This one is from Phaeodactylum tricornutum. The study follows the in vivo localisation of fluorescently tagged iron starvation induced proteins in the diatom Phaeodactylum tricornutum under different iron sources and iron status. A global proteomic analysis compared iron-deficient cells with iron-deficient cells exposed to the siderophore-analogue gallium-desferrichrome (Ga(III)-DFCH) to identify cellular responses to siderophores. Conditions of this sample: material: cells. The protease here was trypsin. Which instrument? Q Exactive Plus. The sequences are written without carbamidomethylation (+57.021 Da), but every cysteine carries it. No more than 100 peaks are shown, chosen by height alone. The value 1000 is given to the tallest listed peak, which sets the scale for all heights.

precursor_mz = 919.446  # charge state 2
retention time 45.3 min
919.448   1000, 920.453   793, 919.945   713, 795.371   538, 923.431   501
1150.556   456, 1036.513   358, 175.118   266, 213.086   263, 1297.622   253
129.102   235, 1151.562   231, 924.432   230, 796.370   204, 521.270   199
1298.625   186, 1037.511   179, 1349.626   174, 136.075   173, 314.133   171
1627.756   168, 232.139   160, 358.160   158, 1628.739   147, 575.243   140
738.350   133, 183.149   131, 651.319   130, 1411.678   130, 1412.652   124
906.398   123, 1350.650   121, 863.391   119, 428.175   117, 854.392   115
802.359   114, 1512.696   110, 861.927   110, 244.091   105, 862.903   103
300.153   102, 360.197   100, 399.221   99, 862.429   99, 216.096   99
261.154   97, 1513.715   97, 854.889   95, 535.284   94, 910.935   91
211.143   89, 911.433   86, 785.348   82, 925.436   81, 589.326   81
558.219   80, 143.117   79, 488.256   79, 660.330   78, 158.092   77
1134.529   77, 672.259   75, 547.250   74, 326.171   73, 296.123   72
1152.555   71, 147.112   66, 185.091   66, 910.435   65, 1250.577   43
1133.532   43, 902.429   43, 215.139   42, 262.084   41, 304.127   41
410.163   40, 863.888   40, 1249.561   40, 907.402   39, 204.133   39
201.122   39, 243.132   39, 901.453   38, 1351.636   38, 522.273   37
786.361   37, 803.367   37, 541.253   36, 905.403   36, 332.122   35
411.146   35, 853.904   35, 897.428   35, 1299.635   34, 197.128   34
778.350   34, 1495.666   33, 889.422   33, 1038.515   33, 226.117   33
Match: IPDTNFNLQGSYQQGR [99%]
PTMs: none | Formula: C79H120N24O27 | Share of listed intensity explained: 50% | Bonds covered: 15 of 15 | Protein: Uncharacterized protein (PTTT1_LOCUS23525, A0A8J9X434) | Precursor neutral mass: 1836.877 Da | Order taken from the database: none
Assignments:
136.075,imm(Y)
158.092,y1-NH3
175.118,y1
183.149,a2
185.091,int(PD-CO)
211.143,b2
213.086,int(PD)
216.096,int(TN)
232.139,y2
296.123,int(PDT-H2O)
314.133,int(PDT)
326.171,b3
360.197,y3
428.175,int(PDTN)
488.256,y4
575.243,int(PDTNF)
651.319,y5
738.350,y6
778.350,y7-NH3
785.348,b7-NH3
795.371,y7
796.370,y7 M+1
854.392,y15-NH3 2+
854.889,y15-NH3 2+ M+1
862.903,y15 2+
906.398,y8-NH3
907.402,y8-NH3 M+1
910.435,parent-H2O 2+
910.935,parent-NH3 2+
911.433,parent-NH3 2+ M+1
923.431,y8
924.432,y8 M+1
925.436,y8 M+2
1036.513,y9
1037.511,y9 M+1
1038.515,y9 M+2
1133.532,y10-NH3
1150.556,y10
1151.562,y10 M+1
1152.555,y10 M+2
1297.622,y11
1298.625,y11 M+1
1299.635,y11 M+2
1411.678,y12